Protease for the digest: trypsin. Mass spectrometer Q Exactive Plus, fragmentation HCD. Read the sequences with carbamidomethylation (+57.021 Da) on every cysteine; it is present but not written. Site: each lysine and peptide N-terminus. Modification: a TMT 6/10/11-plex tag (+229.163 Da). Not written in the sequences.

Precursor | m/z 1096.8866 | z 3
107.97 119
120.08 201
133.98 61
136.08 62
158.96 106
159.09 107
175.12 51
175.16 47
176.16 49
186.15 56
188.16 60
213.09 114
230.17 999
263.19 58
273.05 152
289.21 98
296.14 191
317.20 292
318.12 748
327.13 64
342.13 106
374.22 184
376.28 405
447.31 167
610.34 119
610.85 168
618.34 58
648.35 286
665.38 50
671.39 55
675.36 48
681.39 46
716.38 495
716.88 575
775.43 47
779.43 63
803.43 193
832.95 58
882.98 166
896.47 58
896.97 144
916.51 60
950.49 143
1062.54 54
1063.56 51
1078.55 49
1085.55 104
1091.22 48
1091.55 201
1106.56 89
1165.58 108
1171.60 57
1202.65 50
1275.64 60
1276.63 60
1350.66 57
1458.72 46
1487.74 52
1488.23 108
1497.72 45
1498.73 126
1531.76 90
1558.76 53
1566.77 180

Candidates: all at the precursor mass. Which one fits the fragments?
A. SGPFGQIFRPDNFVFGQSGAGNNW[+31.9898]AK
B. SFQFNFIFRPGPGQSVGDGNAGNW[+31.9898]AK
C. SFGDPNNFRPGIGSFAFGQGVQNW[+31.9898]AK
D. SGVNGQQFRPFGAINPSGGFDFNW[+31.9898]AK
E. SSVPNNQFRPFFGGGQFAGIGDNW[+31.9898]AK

The answer is A. The matched b and y ions number 19 for A, 7 for B, 7 for C, 6 for D and 5 for E.

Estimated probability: 0.90
Matched peaks: 120.08 (F immonium), 159.09 (W immonium), 213.09 (internal-PD), 230.17 (cleaved tag), 289.21 (a1), 317.20 (b1), 327.13 (internal-PDN), 374.22 (b2), 376.28 (y1), 447.31 (y2), 610.34 (b9^2+), 610.85 (b9^2+ 13C), 618.34 (b4), 648.35 (y3-NH3), 665.38 (y3), 675.36 (b5), 716.38 (b11^2+), 716.88 (b11^2+ 13C), 775.43 (a6), 779.43 (y4), 803.43 (b6), 896.47 (b14^2+), 916.51 (b7), 950.49 (y6), 1062.54 (b17^2+), 1078.55 (y8), 1091.22 (parent-NH3^3+), 1165.58 (y9), 1202.65 (b9-NH3), 1275.64 (y10-H2O), 1350.66 (y11), 1497.72 (y12)